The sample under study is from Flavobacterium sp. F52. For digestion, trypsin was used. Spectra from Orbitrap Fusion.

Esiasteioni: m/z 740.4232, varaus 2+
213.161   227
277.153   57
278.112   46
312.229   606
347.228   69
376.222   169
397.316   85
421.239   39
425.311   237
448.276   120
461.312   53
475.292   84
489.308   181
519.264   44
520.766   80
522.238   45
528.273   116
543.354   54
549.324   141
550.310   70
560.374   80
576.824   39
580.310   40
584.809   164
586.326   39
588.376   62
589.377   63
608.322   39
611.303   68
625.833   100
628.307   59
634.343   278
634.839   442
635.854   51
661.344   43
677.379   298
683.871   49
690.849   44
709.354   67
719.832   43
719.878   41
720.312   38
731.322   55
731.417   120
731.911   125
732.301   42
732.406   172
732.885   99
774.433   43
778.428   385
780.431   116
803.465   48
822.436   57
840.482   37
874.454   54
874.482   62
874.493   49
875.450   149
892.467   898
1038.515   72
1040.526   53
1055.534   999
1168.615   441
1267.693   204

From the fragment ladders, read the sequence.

Precursor m/z 740.4232 at 2+ works out to 1478.832 Da neutral mass.

From a start of water plus a proton (19.018), the y ions read from the C-terminal end:
y? 347.228: +328.210 = a gap, not read here
y? 448.276: +101.048 = T
y? 549.324: +101.048 = T
y? 677.379: +128.055 = Q
y? 778.428: +101.049 = T
y? 892.467: +114.039 = N
y? 1055.534: +163.067 = Y
y? 1168.615: +113.081 = L/I
y? 1267.693: +99.078 = V
Intact peptide (MH+) less the final y ion: 212.15 = tentatively L/I + V, order unknown

b-ion ladder, read starting at the N-terminus, from a single proton (1.007):
b2 213.161: +212.154 = tentatively L/I + V, order unknown
b3 312.229: +99.068 = V
b4 425.311: +113.082 = L/I
b5 588.376: +163.065 = Y
b7 803.465: +215.089 = tentatively N + T, or Q + S, order unknown

What the steps support is [212.154 Da]VLYNTQTT[328.210 Da]; they leave the rest open. L stands for leucine or isoleucine, which have the same mass.

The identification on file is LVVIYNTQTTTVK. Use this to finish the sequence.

LV accounts for the 212.154 gap (calc. 212.152).
TVK accounts for the 328.210 gap (calc. 328.211).
Calculated mass 1478.834 Da; observed 1478.832 Da.

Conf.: 99%
Identified fragments:
| m/z | ion |
|---|---|
| 213.161 | b2+ |
| 277.153 | IY internal |
| 278.112 | YN internal |
| 312.229 | b3+ |
| 347.228 | y3+ |
| 376.222 | VIY internal |
| 397.316 | a4+ |
| 425.311 | b4+ |
| 448.276 | y4+ |
| 475.292 | VVIY internal |
| 519.264 | y9-H2O++ |
| 528.273 | y9++ |
| 549.324 | y5+ |
| 584.809 | y10++ |
| 588.376 | b5+ |
| 625.833 | y11-NH3++ |
| 634.343 | y11++ |
| 677.379 | y6+ |
| 683.871 | y12++ |
| 731.417 | prec-H2O++ |
| 731.911 | prec-NH3++ |
| 732.406 | prec-NH3++ M+1 |
| 778.428 | y7+ |
| 803.465 | b7+ |
| 874.454 | y8-H2O+ |
| 875.450 | y8-NH3+ |
| 892.467 | y8+ |
| 1038.515 | y9-NH3+ |
| 1055.534 | y9+ |
| 1168.615 | y10+ |
| 1267.693 | y11+ |